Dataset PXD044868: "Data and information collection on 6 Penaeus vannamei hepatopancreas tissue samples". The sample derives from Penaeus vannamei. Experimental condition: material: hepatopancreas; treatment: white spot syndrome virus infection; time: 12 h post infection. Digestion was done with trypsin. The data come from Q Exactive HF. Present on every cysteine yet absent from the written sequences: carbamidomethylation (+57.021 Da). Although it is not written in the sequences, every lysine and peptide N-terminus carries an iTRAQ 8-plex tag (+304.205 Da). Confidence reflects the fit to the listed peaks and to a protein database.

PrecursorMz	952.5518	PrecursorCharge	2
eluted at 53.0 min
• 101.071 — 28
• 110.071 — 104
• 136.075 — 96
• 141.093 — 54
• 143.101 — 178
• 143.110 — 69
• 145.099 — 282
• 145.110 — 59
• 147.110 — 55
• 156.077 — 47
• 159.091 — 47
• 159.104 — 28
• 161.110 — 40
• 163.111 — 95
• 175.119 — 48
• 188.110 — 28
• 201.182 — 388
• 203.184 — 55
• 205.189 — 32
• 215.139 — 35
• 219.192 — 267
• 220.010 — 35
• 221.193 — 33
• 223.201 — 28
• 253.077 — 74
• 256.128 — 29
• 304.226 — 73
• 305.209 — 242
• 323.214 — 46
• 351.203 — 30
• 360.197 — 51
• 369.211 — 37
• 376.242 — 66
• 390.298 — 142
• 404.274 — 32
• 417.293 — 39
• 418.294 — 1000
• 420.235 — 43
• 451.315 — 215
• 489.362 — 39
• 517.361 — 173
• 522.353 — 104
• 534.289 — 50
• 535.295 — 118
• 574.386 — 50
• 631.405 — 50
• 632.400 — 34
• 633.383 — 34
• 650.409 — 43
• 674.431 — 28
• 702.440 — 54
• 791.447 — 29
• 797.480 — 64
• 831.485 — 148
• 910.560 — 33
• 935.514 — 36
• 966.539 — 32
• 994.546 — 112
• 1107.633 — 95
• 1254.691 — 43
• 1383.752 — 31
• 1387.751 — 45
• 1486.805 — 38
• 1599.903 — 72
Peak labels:
* 418.294 = b(1)
* 305.209 = intact tag
* 451.315 = y(1)
* 517.361 = b(2)
* 831.485 = b(6)
* 390.298 = a(1)
* 994.546 = b(7)
* 522.353 = y(2)
* 136.075 = Imm-Y
* 1107.633 = b(8)
* 797.480 = y(4)
* 702.440 = b(5)
* 631.405 = b(4)
* 574.386 = b(3)
* 1387.751 = y(10)
* 650.409 = y(3)
* 1254.691 = b(9)
* 489.362 = a(2)
* 1486.805 = y(11)
* 632.400 = y(3)-H2O
* 633.383 = y(3)-NH3
* 910.560 = y(5)
* 101.071 = Imm-Q
Best match: LVGGAEYLFQAK
Certainty: 99%
Competing matches: none in contention
Molecular formula: C75[13C]14H142N20[15N]2O23
Monoisotopic mass: 1903.1029 Da
Matched intensity: 50%
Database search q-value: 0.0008
Taxon: Penaeus vannamei